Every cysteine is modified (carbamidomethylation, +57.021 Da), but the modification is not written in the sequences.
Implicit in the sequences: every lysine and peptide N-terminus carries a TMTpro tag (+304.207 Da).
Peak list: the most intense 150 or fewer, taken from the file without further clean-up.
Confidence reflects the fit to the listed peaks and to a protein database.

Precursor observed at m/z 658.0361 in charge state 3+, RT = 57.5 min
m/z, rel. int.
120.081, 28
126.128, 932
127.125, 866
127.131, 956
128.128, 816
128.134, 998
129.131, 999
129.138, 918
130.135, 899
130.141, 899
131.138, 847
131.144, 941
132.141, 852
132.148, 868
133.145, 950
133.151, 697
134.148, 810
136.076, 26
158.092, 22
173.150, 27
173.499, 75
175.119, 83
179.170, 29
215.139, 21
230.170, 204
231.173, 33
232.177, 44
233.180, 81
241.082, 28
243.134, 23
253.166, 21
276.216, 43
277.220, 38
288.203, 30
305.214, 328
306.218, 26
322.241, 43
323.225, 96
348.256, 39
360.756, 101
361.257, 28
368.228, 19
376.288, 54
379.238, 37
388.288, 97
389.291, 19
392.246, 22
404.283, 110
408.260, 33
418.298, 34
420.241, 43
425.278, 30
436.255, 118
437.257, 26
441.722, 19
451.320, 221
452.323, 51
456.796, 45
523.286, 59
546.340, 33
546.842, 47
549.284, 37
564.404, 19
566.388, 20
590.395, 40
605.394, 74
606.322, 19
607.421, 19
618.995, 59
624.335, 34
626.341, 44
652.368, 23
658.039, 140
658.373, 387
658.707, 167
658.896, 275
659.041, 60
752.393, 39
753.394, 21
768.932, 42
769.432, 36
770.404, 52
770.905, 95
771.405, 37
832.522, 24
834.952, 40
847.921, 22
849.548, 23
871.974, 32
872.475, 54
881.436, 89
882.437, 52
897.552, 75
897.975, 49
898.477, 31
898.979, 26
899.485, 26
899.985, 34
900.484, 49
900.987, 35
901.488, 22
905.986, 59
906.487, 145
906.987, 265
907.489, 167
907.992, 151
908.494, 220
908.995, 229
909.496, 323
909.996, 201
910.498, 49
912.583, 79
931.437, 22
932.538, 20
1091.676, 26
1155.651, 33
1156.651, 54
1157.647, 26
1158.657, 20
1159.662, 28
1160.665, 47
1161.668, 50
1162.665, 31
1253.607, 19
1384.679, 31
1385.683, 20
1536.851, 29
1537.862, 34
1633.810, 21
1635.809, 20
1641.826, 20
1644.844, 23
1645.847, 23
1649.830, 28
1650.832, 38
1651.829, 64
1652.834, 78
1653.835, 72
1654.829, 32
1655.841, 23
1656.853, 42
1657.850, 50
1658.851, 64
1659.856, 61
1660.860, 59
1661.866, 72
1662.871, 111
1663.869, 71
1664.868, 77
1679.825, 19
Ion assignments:
y1 451.320
y2 607.421
y3 2+ 360.756
y4 849.548
y4 2+ 425.278
y6 1091.676
y6 2+ 546.340
y10 1536.851
y10 2+ 768.932
b1 436.255
b2 523.286
b3 624.335
b4 752.393
b5 881.436
y2-NH3 590.395
y4-NH3 832.522
b3-H2O 606.322
a1 408.260
p-NH3 3+ 652.368
p 3+ 658.039
cleaved tag 305.214
tag reporter 126.128
tag reporter 127.125
tag reporter 127.131
tag reporter 128.128
tag reporter 128.134
tag reporter 129.131
tag reporter 129.138
tag reporter 130.135
tag reporter 130.141
tag reporter 131.138
tag reporter 131.144
tag reporter 132.141
tag reporter 132.148
tag reporter 133.145
tag reporter 133.151
tag reporter 134.148
cleaved tag iso1 306.218
y3 2+ iso1 361.257
b1 iso1 437.257
y1 iso1 452.323
b4 iso1 753.394
y10 2+ iso1 769.432
b5 iso1 882.437
y10 iso1 1537.862
Assignment: MSTQELEELRK [0.99]
Calculated monoisotopic mass: 1971.0956 Da; Mass error: -4.6 ppm; Backbone bonds with an ion: 9 of 10; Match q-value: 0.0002

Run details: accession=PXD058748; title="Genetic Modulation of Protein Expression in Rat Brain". Sample organism: Rattus norvegicus. Sample conditions: material: whole brain. Protease: trypsin. Recorded with HCD fragmentation (instrument: Orbitrap Fusion).